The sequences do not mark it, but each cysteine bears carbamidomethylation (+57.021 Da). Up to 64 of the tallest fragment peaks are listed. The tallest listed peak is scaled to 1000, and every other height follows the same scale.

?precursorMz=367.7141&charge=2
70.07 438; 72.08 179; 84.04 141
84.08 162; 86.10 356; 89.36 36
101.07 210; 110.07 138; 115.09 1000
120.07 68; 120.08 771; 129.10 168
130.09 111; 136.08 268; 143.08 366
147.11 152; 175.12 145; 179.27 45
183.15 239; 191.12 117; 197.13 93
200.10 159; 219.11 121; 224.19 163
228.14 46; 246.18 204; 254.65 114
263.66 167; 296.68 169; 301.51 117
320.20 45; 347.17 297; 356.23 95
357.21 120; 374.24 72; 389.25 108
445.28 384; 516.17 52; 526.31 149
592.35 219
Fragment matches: {"a2": 115.09, "immonium F": 120.08, "y4": 445.28, "b2": 143.08, "internal FAQ": 347.17, "y5": 592.35, "immonium Q": 101.07, "y2": 246.18, "immonium V": 72.08, "y5++": 296.68, "y1-H2O": 129.10, "immonium K-NH3": 84.08, "internal AQ": 200.10, "y1": 147.11, "immonium Q-NH3": 84.04, "internal AF": 219.11, "y3-NH3": 357.21, "internal AF-CO": 191.12, "y1-NH3": 130.09, "y3-H2O": 356.23, "y3": 374.24, "internal QV": 228.14}
Best candidate: AAFAQVK (confidence 0.99)
Modified residues: none | Monoisotopic mass: 733.4123 Da | Precursor mass error: +1.9 ppm

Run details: Sample source (organism): Streptomyces peucetius subsp. caesius. Protein digestion was performed with trypsin. Instrument: Q Exactive HF (fragmentation by HCD).